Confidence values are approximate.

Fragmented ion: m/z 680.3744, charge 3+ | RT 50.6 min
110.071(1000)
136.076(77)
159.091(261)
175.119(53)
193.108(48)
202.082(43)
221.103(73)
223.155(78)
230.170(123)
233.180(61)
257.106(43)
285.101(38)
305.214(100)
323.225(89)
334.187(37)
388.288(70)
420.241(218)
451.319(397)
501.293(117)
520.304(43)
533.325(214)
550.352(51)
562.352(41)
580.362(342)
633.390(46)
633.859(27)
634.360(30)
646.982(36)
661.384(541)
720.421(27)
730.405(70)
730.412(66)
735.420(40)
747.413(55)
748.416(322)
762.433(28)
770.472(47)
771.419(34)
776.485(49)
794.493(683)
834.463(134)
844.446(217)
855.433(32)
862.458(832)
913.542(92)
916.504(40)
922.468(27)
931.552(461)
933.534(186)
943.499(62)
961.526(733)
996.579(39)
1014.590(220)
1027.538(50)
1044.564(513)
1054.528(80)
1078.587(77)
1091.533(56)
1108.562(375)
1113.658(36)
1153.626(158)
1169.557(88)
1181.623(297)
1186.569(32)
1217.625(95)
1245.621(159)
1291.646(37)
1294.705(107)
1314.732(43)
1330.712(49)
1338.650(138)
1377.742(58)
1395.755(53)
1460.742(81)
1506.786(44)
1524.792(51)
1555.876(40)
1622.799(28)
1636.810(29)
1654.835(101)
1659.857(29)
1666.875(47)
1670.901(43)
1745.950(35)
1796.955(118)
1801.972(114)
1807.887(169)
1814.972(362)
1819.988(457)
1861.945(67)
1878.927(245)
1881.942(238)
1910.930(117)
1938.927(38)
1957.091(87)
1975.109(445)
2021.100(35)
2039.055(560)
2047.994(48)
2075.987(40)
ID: (tmtpro)-DLQSNVM(ox)HLTEK(tmtpro)
Probability: 99%
Formula: C75[13C]14H149N19[15N]4O28S | Matched intensity: 60% | Backbone bonds with an ion: 10 of 11 | Protein: ATP-dependent 6-phosphofructokinase, platelet type (Pfkp, P47860) | Residues whose order the peaks leave open: L9-T10
What each peak is:
m/z 110.071: immonium H
m/z 202.082: internal SN
m/z 257.106: internal M(ox)H-CO
m/z 285.101: internal M(ox)H
m/z 305.214: intact tag
m/z 420.241: b1
m/z 451.319: y1
m/z 533.325: b2
m/z 562.352: y2-H2O
m/z 580.362: y2
m/z 633.390: a3
m/z 661.384: b3
m/z 720.421: a4
m/z 730.405: b4-H2O
m/z 748.416: b4
m/z 776.485: y4-H2O
m/z 794.493: y4
m/z 834.463: a5
m/z 844.446: b5-H2O
m/z 862.458: b5
m/z 913.542: y5-H2O
m/z 931.552: y5
m/z 933.534: a6
m/z 961.526: b6
m/z 1014.590: y6-CH4SO
m/z 1044.564: b7-CH4SO
m/z 1078.587: y6
m/z 1091.533: b7-NH3
m/z 1108.562: b7
m/z 1113.658: y7-CH4SO
m/z 1181.623: b8-CH4SO
m/z 1217.625: a8
m/z 1245.621: b8
m/z 1294.705: b9-CH4SO
m/z 1314.732: y9-CH4SO
m/z 1395.755: b10-CH4SO
m/z 1506.786: y10
m/z 1524.792: b11-CH4SO
m/z 1555.876: y11-CH4SO

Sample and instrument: Organism of origin: Rattus norvegicus. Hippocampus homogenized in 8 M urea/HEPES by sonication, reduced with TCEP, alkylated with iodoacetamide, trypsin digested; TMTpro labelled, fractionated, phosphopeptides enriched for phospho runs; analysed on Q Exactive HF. Sample conditions: material: hippocampus; time: young adult (8 weeks old at start); tmt mix: ethanol gavage and water gavage rats; fraction: 24. Protease used: trypsin. Acquired on Q Exactive HF.